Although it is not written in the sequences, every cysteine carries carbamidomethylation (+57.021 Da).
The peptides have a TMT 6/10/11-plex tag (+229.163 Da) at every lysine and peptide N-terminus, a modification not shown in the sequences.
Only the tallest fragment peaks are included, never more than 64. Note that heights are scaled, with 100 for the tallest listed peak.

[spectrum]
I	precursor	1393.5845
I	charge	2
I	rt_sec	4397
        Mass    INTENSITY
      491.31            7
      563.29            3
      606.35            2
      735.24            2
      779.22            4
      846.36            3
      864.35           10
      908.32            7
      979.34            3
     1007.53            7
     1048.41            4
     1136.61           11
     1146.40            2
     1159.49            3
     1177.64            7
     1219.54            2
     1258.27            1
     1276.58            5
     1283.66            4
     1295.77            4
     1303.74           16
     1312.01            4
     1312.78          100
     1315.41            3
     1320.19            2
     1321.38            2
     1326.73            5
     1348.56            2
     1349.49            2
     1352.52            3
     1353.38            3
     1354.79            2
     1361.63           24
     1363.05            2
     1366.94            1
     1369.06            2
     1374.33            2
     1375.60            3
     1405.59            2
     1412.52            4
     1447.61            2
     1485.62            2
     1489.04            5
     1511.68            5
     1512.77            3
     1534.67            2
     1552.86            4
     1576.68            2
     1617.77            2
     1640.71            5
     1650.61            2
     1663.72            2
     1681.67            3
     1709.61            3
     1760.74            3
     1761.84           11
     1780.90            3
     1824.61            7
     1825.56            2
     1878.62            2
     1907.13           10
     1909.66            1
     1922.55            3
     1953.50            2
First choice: FGESEEVEM[Oxidation]EVES[Phospho]DEEDDK
Estimated probability: 0.99
Alternatives: none
Formula: C106[13C]8H175N22[15N]2O52PS
Mass error: +3.2 ppm
Explained intensity: 37%
Backbone bonds with an ion: 13 of 18
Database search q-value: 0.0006
Protein: Splicing factor 3A subunit 1 (SF3A1, Q15459)
Protein positions: 317-335
Taxon: Homo sapiens
Precursor neutral mass: 2785.154 Da
Residues whose order the peaks leave open: F1-E3, S4-E5, S13-D14, D18-K19
Annotation:
- y2, 491.31
- y3, 606.35
- y4, 735.24
- y5, 864.35
- y7, 1146.40
- b3, 563.29
- b5, 779.22
- b6, 908.32
- b7, 1007.53
- b8, 1136.61
- b9, 1283.66
- b10, 1412.52
- b11, 1511.68
- b12, 1640.71
- b14, 1922.55
- y5-H2O, 846.36
- y7-H3PO4, 1048.41
- y8-H3PO4, 1177.64
- y9-H3PO4, 1276.58
- y10-H3PO4, 1405.59
- y10-H2O, 1485.62
- y12-H3PO4, 1681.67
- y12-H2O, 1761.84
- y13-H3PO4, 1780.90
- y14-H3PO4, 1909.66
- b13-H3PO4, 1709.61
- b14-H3PO4, 1824.61
- b11 isotope, 1512.77
- b14-H3PO4 isotope, 1825.56

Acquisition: Source organism: Homo sapiens. Enzymatic digestion was performed using trypsin. Measured on Orbitrap Fusion Lumos (CID). Expect fragment mass errors of up to 0.5 m/z.